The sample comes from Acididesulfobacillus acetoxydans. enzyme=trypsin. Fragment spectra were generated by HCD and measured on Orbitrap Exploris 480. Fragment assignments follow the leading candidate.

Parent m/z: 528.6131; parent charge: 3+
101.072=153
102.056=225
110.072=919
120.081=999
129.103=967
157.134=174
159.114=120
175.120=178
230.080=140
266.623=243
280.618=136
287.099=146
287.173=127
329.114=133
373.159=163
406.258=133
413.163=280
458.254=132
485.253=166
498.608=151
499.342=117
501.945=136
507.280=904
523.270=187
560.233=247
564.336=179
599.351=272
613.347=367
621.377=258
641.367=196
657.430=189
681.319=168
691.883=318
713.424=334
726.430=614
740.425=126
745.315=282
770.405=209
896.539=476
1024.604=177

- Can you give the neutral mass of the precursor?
  The expression (m/z − 1.00728) × 3 evaluates to 1582.817 Da.

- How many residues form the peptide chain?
  It has 13 residues.

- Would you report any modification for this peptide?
  Yes. What should be reported: oxidation on M3.

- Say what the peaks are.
  485.253 [y3]; 613.347 [y4]; 726.430 [y5]; 896.539 [y7]; 1024.604 [y8]; 413.163 [b4]; 560.233 [b5]; 280.618 [b5++]; 745.315 [b7]; 373.159 [b7++]; 507.280 [precursor-CH4SO+++]; 101.072 [imm. Q]; 110.072 [imm. H]; 120.081 [imm. F]

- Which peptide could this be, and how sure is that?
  {"HGM[Oxidation]AFQGLLKRYF": "99%"}

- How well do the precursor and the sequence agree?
  The m/z calculates to 528.6099, so the error is +6.1 ppm.

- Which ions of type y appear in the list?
  y3, y4, y5, y7 and y8.

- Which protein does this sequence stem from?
  Ferritin- like diiron domain protein (DEACI_0288, A0A8S0WDX7), residues 168 to 180.

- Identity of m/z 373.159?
  That's b7++ at m/z 373.159, in other words the first 7 residues (HGMAFQG), charge 2+.